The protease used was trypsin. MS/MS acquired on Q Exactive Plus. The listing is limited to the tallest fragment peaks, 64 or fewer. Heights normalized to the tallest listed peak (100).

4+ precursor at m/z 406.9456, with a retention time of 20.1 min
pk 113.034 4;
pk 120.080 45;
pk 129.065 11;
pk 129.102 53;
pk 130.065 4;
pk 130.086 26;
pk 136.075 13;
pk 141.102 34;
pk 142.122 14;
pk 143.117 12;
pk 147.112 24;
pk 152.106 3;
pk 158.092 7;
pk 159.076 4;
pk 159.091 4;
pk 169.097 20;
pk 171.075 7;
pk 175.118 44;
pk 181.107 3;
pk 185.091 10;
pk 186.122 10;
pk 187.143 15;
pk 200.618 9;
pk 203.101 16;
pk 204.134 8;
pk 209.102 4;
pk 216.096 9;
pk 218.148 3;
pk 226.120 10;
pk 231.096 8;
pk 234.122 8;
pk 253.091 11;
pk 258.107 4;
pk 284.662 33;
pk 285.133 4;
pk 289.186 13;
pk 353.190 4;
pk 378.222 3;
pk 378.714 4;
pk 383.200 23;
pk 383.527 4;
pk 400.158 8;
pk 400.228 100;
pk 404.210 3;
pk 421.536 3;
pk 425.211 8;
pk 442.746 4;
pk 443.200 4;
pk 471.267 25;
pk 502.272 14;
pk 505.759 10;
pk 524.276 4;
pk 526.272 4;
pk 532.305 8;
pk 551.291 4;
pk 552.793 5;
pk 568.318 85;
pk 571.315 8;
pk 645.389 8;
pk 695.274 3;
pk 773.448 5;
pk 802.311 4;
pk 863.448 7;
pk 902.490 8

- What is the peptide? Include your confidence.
  TNFDHFSAHPAPQR
Estimated probability: 99%

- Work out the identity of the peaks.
  m/z 175.12: y1
m/z 400.23: y3
m/z 200.62: y3^2
m/z 471.27: y4
m/z 568.32: y5
m/z 284.66: y5^2
m/z 353.19: y6^2
m/z 863.45: y8
m/z 505.76: y9^2
m/z 383.20: y10^3
m/z 421.54: y11^3
m/z 216.10: b2
m/z 158.09: y1-NH3
m/z 551.29: y5-NH3
m/z 141.10: int. PA-CO
m/z 159.08: int. SA
m/z 169.10: int. PA
m/z 181.11: int. AH-CO
m/z 209.10: int. AH
m/z 253.09: int. DH
m/z 285.13: int. HF
m/z 400.16: int. FDH
m/z 443.20: int. HFSA
m/z 120.08: imm F
Probable co-eluting peptide: LTTEQIKDAAK [z=3] - y1 147.11, y2 218.15, y3 289.19, y4 404.21, y5 532.31, y6 645.39, y7 773.45, y8 902.49